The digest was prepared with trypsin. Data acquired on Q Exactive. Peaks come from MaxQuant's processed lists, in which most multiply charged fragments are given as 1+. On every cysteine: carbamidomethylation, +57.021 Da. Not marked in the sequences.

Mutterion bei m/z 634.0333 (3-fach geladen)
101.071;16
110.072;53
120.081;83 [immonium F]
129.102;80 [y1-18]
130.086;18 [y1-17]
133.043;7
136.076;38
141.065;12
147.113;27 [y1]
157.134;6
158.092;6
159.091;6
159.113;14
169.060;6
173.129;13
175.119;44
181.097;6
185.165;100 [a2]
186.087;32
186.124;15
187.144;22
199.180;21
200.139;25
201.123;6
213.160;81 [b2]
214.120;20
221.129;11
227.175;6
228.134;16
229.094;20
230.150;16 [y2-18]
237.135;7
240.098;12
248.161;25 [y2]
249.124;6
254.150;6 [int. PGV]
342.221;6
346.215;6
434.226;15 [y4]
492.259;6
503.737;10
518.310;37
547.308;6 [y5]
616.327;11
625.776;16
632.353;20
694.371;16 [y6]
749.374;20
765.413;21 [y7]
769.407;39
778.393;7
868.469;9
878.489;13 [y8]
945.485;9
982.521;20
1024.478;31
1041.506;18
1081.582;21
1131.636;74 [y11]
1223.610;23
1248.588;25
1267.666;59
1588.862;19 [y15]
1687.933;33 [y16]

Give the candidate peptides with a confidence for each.
* VLVNNTKPGVIAFLGETK: very high, 99%

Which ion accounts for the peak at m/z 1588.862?
The identity of the m/z 1588.862 peak is y15: the last 15 residues (NNTKPGVIAFLGETK), charge 1+.

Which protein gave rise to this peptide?
CAP-Gly domain-containing protein (NEMVEDRAFT_v1g129078, A7SRR5), residues 13 to 30.